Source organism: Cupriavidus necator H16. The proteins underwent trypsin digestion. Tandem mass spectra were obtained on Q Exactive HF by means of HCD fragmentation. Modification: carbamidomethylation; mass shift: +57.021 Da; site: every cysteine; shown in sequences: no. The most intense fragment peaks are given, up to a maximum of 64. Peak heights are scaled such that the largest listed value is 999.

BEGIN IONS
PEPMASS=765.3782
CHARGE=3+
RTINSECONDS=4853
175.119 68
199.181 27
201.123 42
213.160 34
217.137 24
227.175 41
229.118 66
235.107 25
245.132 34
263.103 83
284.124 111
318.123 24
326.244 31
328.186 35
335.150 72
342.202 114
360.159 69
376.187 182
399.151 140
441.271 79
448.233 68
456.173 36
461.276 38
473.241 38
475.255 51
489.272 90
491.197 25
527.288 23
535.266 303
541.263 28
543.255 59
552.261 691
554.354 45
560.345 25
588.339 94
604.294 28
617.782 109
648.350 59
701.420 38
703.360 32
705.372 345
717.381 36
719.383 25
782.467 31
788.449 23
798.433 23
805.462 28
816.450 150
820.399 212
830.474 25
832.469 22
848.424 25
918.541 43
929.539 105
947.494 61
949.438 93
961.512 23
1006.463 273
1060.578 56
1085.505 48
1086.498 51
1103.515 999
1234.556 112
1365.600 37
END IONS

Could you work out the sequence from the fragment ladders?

With a charge of 3+, the precursor at m/z 765.3782 amounts to 2293.113 Da as a neutral molecule.

y series, read from the C-terminus, starting from water plus a proton (19.018):
y1 175.119: +156.101 = R
y2 335.150: +160.031 = C(+57.02)
y3 448.233: +113.083 = L/I
y4 535.266: +87.033 = S
y5 648.350: +113.084 = L/I
y6 705.372: +57.022 = G
y7 820.399: +115.027 = D
y8 949.438: +129.039 = E
y9 1006.463: +57.025 = G
y10 1103.515: +97.052 = P
y11 1234.556: +131.041 = M
y12 1365.600: +131.044 = M
Taking the last y ion from MH+ leaves 928.52 = a gap, left open

b-ion series, N-terminus onward, starting at 1.007 (a proton):
b2 263.103: +262.096 = a gap (could be D + F, or M + M, in either order)
b3 376.187: +113.084 = L/I
b4 489.272: +113.085 = L/I
b5 588.339: +99.067 = V
b6 701.420: +113.081 = L/I
b7 816.450: +115.030 = D
b8 929.539: +113.089 = L/I
b9 1060.578: +131.039 = M

Sequence with mass gaps: {262.096}LLVLDLMMPGEDGLSLCR. Each L may be isoleucine.

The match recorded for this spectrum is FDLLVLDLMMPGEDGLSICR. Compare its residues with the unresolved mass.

- FD: calculated 262.095, observed 262.096
The whole peptide comes to 2293.116 Da, against 2293.113 measured.

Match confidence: 99%
What each peak is: y1 = 175.119, internal-LL-CO = 199.181, internal-LS = 201.123, internal-LV = 213.160, internal-LM-CO = 217.137, internal-LL = 227.175, internal-DL = 229.118, a2 = 235.107, internal-LM = 245.132, b2 = 263.103, internal-PGE = 284.124, y2-NH3 = 318.123, internal-LLV = 326.244, internal-VLD = 328.186, y2 = 335.150, internal-DLL = 342.202, internal-DLM = 360.159, b3 = 376.187, internal-PGED = 399.151, internal-DLLV = 441.271, y3 = 448.233, internal-PGEDG = 456.173, a4 = 461.276, internal-LDLM = 473.241, b4 = 489.272, internal-DLMM = 491.197, y4 = 535.266, y10-H2O²⁺ = 543.255, y10²⁺ = 552.261, a5 = 560.345, b5 = 588.339, y11²⁺ = 617.782, y5 = 648.350, b6 = 701.420, y6 = 705.372, b7-H2O = 798.433, b7 = 816.450, y7 = 820.399, b8 = 929.539, y8 = 949.438, y9 = 1006.463, b9 = 1060.578, y10-H2O = 1085.505, y10-NH3 = 1086.498, y10 = 1103.515, y11 = 1234.556, y12 = 1365.600